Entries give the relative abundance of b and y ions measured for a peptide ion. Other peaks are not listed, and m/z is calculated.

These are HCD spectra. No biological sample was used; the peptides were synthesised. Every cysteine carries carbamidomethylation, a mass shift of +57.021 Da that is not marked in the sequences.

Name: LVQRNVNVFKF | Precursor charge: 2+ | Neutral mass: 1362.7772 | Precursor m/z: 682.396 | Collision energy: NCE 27
|m/z|RA|ion|
|:-:|:-:|:-:|
|166.0863|18|y1|
|213.1598|3|b2|
|294.1812|28|y2|
|412.7405|13|b7++|
|441.2496|14|y3|
|462.2747|13|b8++|
|576.3196|3|y9++|
|654.3610|5|y5|
|710.4308|8|b6|
|824.4737|23|b7|
|923.5421|63|b8|
|1070.6106|100|b9|
|1151.6320|5|y9|
|1198.7054|3|b10|

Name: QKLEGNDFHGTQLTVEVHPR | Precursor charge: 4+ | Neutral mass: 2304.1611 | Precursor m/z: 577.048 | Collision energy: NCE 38
|m/z|RA|ion|
|:-:|:-:|:-:|
|175.1190|49|y1|
|205.1190|20|y3++|
|257.1608|5|b2|
|272.1717|74|y2|
|370.2449|6|b3|
|409.2306|62|y3|
|508.2990|68|y4|
|614.2913|22|b11++|
|637.3416|100|y5|
|687.3679|54|y12++|
|736.4100|59|y6|
|785.3788|9|b7|
|785.3864|9|b14++|
|837.4577|42|y7|
|950.5418|10|y8|
|1236.6696|7|y11|

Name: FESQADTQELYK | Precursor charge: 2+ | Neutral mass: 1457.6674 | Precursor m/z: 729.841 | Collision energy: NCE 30
|m/z|RA|ion|
|:-:|:-:|:-:|
|147.1128|29|y1|
|277.1183|83|b2|
|310.1761|30|y2|
|364.1503|14|b3|
|423.2602|17|y3|
|552.3028|16|y4|
|680.3614|12|y5|
|781.4091|28|y6|
|896.4360|58|y7|
|967.4731|100|y8|
|1095.5317|13|y9|
|1182.5637|90|y10|
|1311.6063|8|y11|

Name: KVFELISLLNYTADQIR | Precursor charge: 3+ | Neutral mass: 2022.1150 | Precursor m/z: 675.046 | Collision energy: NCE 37
|m/z|RA|ion|
|:-:|:-:|:-:|
|175.1190|44|y1|
|228.1707|4|b2|
|288.2030|33|y2|
|416.2616|48|y3|
|504.2816|8|b4|
|531.2885|28|y4|
|602.3256|63|y5|
|617.3657|24|b5|
|703.3734|100|y6|
|730.4498|20|b6|
|817.4818|33|b7|
|866.4366|40|y7|
|930.5659|33|b8|
|980.4796|37|y8|
|1043.6499|12|b9|
|1093.5636|11|y9|

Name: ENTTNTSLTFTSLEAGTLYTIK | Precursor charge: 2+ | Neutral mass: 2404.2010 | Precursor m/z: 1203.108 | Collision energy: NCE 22
|m/z|RA|ion|
|:-:|:-:|:-:|
|147.1128|7|y1|
|260.1969|7|y2|
|345.1405|4|b3|
|361.2445|44|y3|
|524.3079|47|y4|
|637.3920|21|y5|
|661.2787|16|b6|
|748.3108|5|b7|
|795.4611|40|y7|
|861.3948|17|b8|
|866.4982|37|y8|
|962.4425|24|b9|
|995.5408|52|y9|
|1108.6249|19|y10|
|1109.5110|7|b10|
|1195.6569|79|y11|
|1210.5586|7|b11|
|1296.7046|80|y12|
|1443.7729|73|y13|
|1544.8207|100|y14|
|1657.9047|24|y15|
|1744.9368|26|y16|
|1845.9844|14|y17|
|1960.0273|6|y18|

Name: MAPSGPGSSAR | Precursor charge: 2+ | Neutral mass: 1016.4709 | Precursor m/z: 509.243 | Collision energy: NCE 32
|m/z|RA|ion|
|:-:|:-:|:-:|
|175.1190|1|y1|
|203.0849|7|b2|
|246.1561|1|y2|
|287.6508|3|y6++|
|300.1376|1|b3|
|316.1616|3|y7++|
|333.1881|1|y3|
|359.6776|1|y8++|
|387.1697|1|b4|
|408.2039|100|y9++|
|420.2201|1|y4|
|443.7225|6|y10++|
|477.2416|3|y5|
|574.2944|12|y6|
|631.3158|24|y7|
|718.3478|25|y8|
|815.4006|22|y9|
|886.4377|2|y10|

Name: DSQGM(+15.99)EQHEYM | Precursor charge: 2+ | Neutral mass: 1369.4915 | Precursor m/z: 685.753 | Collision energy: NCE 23
|m/z|RA|ion|
|:-:|:-:|:-:|
|150.0583|54|y1|
|203.0663|17|b2|
|313.1216|64|y2|
|331.1248|9|b3|
|388.1463|21|b4|
|442.1642|18|y3|
|520.6942|14|y8++|
|529.6958|34|b9++|
|535.1817|15|b5|
|579.2231|35|y4|
|584.7235|79|y9++|
|628.2396|13|y10++|
|707.2817|18|y5|
|792.2828|12|b7|
|836.3243|20|y6|
|983.3597|13|y7|
|1040.3812|100|y8|
|1058.3844|29|b9|
|1221.4478|12|b10|